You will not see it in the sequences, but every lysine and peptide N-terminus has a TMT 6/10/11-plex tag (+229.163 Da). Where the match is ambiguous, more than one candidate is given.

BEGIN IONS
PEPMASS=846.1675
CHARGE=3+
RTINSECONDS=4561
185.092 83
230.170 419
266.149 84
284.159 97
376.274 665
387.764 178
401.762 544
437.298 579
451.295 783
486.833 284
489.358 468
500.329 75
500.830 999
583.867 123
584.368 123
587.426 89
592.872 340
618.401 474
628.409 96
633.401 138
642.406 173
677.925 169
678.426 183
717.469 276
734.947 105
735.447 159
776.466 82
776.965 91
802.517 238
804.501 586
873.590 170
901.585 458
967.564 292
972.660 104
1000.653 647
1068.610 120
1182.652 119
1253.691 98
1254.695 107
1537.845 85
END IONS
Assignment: KSQVVPSVANTYSVEIK (confidence 0.99)
Mods: only the fixed ones | Molecular formula: C106[13C]12H197N24[15N]3O33 | Monoisotopic mass: 2535.4881 Da | Intensity explained: 88% | Cleavages seen: 14 of 16 | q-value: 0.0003 | Source protein: Terribly reduced optic lobes, isoform BD (trol, A0ACD4DAU3) | Position in protein: 2169-2185 | Neutral mass: 2535.481 Da | Residues whose order the peaks leave open: S2-Q3, P6-S7
What each peak is: 376.274 [y1+], 489.358 [y2+], 618.401 [y3+], 717.469 [y4+], 804.501 [y5+], 967.564 [y6+], 1068.610 [y7+], 1182.652 [y8+], 1253.691 [y9+], 587.426 [b1+], 802.517 [b3+], 401.762 [b3++], 901.585 [b4+], 451.295 [b4++], 1000.653 [b5+], 500.830 [b5++], 592.872 [b7++], 642.406 [b8++], 677.925 [b9++], 734.947 [b10++], 583.867 [b7-H2O++], 633.401 [b8-H2O++], 776.466 [b11-H2O++], 873.590 [a4+], 972.660 [a5+], 185.092 [int. PS], 266.149 [int. VPS-H2O], 284.159 [int. VPS], 230.170 [whole tag], 584.368 [b7-H2O++ M+1], 678.426 [b9++ M+1], 735.447 [b10++ M+1], 776.965 [b11-H2O++ M+1], 1254.695 [y9+ M+1]

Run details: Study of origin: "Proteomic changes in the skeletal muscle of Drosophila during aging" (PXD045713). The specimen is from Drosophila melanogaster. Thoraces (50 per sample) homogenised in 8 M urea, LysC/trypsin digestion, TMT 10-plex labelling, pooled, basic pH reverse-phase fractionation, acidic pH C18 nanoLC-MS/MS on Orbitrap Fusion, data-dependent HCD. The sample: run type: fraction series; strain: w1118; material: thorax (skeletal muscle), male; mixed conditions: age 1 week and 8 weeks; fraction: 3. The proteins had been digested by trypsin. Fragment spectra were generated by HCD and measured on Orbitrap Fusion.